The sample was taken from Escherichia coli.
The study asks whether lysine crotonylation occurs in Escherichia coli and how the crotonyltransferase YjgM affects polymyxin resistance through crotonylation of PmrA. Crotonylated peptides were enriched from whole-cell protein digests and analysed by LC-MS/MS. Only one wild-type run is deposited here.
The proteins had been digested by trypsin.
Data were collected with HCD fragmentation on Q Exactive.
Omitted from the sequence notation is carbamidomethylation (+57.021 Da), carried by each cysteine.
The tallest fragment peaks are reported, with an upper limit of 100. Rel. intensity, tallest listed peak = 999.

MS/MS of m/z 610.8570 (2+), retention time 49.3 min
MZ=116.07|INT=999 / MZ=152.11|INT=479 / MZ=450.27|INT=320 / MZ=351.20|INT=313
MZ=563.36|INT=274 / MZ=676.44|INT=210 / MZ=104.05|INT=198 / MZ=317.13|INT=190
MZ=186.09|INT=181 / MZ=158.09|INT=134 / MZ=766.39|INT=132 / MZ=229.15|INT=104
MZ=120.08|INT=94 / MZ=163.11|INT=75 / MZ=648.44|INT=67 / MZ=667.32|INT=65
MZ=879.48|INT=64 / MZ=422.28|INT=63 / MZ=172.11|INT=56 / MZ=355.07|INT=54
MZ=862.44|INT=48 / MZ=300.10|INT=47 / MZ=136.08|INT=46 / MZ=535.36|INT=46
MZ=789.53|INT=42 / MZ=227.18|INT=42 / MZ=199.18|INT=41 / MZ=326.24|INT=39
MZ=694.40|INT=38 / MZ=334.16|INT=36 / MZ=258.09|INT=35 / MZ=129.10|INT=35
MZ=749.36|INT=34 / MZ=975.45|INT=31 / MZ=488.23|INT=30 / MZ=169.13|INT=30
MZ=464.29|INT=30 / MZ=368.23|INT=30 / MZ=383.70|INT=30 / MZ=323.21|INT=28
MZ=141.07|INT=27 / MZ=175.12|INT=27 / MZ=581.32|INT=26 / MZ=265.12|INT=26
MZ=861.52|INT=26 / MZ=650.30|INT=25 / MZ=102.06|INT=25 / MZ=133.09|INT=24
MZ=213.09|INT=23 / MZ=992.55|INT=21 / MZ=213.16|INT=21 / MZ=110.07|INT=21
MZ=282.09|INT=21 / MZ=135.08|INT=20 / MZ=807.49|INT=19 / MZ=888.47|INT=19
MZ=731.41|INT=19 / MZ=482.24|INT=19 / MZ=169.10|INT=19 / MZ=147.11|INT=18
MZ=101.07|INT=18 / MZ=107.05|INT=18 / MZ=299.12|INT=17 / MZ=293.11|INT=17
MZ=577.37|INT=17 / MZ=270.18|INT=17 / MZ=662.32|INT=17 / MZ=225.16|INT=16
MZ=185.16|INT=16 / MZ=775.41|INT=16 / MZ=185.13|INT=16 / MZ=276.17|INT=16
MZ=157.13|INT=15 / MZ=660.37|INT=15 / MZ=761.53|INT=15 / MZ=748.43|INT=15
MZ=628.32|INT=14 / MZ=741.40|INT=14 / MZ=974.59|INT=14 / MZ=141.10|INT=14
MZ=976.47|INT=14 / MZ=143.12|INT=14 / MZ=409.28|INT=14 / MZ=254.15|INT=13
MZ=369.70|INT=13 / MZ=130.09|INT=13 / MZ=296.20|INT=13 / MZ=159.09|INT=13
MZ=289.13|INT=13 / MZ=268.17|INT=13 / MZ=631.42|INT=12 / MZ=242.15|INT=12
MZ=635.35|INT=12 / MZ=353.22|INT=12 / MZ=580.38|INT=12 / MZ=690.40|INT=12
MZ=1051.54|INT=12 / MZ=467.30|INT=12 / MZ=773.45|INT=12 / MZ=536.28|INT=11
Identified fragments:
104.05 → imm(M)
116.07 → y1
158.09 → a2
185.16 → int. VL-CO
186.09 → b2
199.18 → int. LL-CO
213.16 → int. VL
227.18 → int. LL
229.15 → y2
254.15 → int. GK(cr)
289.13 → a3
296.20 → int. K(cr)V
299.12 → b3-H2O
300.10 → b3-NH3
317.13 → b3
326.24 → int. VLL
334.16 → b6++
351.20 → int. PGK(cr)
353.22 → int. GK(cr)V
383.70 → b7++
409.28 → int. K(cr)VL
450.27 → int. PGK(cr)V
482.24 → int. MPGK(cr)
563.36 → int. PGK(cr)VL
650.30 → b6-NH3
667.32 → b6
676.44 → int. PGK(cr)VLL
749.36 → b7-NH3
766.39 → b7
862.44 → b8-NH3
879.48 → b8
992.55 → b9
Top candidate: NAMPGK(cr)VLLIP, 0.99
Modified residues: crotonylation on K6; Formula: C57H97N13O14S; Protein match: Galactitol 1-phosphate 5-dehydrogenase (gatD, P0A9S4); Neutral mass: 1219.699 Da; Residues whose order the peaks leave open: N1-A2, P4-K6